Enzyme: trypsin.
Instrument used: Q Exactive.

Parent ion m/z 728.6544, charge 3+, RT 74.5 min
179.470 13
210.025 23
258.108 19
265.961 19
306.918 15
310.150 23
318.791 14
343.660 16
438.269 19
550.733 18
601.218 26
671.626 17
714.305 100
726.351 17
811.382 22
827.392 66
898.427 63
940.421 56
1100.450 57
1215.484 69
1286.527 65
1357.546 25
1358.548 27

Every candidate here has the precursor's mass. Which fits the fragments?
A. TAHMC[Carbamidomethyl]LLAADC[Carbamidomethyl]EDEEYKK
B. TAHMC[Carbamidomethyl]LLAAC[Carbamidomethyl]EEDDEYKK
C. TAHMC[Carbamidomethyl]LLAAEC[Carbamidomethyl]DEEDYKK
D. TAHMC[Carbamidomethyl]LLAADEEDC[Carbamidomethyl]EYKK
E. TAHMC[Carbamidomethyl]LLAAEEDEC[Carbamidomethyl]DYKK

Choice A, TAHMC[Carbamidomethyl]LLAADC[Carbamidomethyl]EDEEYKK. Tally of matched b and y ions: 13 for A, 9 for B, 10 for C, 11 for D and 9 for E.

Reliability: 99%
What each peak is: 438.269 = y3 | 811.382 = y6 | 940.421 = y7 | 1100.450 = y8 | 550.733 = y8^2+ | 1215.484 = y9 | 1286.527 = y10 | 1357.546 = y11 | 310.150 = b3 | 601.218 = b5 | 714.305 = b6 | 827.392 = b7 | 898.427 = b8 | 258.108 = int(AAD) | 1358.548 = y11 iso1